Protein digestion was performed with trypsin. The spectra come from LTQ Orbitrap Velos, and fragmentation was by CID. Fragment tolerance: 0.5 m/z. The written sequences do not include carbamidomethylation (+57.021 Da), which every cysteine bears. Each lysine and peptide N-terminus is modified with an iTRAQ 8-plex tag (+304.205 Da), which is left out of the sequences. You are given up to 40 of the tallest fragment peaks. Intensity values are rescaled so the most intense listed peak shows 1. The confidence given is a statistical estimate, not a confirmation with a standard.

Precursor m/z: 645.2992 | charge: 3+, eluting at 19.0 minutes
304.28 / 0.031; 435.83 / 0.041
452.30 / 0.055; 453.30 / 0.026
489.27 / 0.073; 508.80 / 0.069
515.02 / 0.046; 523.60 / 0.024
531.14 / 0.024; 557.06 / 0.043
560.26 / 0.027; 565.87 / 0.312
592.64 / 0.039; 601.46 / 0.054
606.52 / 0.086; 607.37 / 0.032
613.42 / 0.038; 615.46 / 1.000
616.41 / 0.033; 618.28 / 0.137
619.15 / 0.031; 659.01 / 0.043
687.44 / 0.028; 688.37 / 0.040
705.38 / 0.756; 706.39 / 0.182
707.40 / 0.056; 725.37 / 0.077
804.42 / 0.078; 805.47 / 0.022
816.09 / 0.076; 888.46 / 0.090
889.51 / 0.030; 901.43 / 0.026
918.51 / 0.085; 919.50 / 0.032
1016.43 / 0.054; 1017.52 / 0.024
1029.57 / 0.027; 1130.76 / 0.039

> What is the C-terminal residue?
That is arginine (R).

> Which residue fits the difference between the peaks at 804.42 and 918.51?
Observed difference: 114.09. Matching residue: asparagine (N). Residue mass: 114.04.

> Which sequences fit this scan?
- M(+15.99)GDTYQNVSENAER | confident, 99%

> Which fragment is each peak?
304.28: y2
489.27: y4
618.28: y5
705.38: y6
804.42: y7
918.51: y8
452.30: b1
725.37: b4
888.46: b5
1016.43: b6
565.87: b7(2+)
615.46: b8(2+)
659.01: b9(2+)
816.09: b12(2+)
688.37: y6-17
901.43: y8-17
606.52: b8-18(2+)
619.15: y5 M+1
706.39: y6 M+1
805.47: y7 M+1
889.51: b5 M+1
919.50: y8 M+1
1017.52: b6 M+1